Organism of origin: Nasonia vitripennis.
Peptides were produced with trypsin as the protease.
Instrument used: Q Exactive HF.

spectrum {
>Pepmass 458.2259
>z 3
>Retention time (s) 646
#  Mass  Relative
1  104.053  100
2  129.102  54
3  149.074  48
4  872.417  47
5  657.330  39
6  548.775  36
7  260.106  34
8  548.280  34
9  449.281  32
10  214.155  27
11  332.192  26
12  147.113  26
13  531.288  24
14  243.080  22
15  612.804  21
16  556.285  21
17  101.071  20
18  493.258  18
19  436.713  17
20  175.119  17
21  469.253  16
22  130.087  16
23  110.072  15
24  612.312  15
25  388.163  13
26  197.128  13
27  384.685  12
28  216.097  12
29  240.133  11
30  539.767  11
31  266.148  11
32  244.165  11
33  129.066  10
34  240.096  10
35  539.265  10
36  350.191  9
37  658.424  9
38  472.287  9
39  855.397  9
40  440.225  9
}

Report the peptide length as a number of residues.
It has 12 residues.

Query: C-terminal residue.
K = lysine.

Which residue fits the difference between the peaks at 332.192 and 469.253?
The spacing comes out at 137.061. That corresponds to histidine (H), residue mass 137.059.

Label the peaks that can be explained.
101.071 -> imm. Q | 104.053 -> imm. M | 110.072 -> imm. H | 129.102 -> y1-H2O | 130.087 -> y1-NH3 | 147.113 -> y1 | 216.097 -> int SQ | 243.080 -> b2-NH3 | 260.106 -> b2 | 332.192 -> y3 | 384.685 -> y7-NH3²⁺ | 388.163 -> b3 | 436.713 -> y8²⁺ | 469.253 -> y4 | 493.258 -> y9²⁺ | 548.280 -> y10-H2O²⁺ | 548.775 -> y10-NH3²⁺ | 556.285 -> y5 | 612.312 -> y11-H2O²⁺ | 612.804 -> y11-NH3²⁺ | 657.330 -> y6 | 855.397 -> y8-NH3 | 872.417 -> y8

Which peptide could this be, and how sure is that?
MQQISQTSHGQK
Confidence: firm, 99%
Other contenders: none close

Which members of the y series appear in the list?
y1, y3, y4, y5, y6, y8 and y9.

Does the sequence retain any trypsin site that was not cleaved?
Missed cleavages: none.

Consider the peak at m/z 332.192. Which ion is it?
m/z 332.192 is labelled y3, which refers to the last 3 residues (GQK), charge 1+.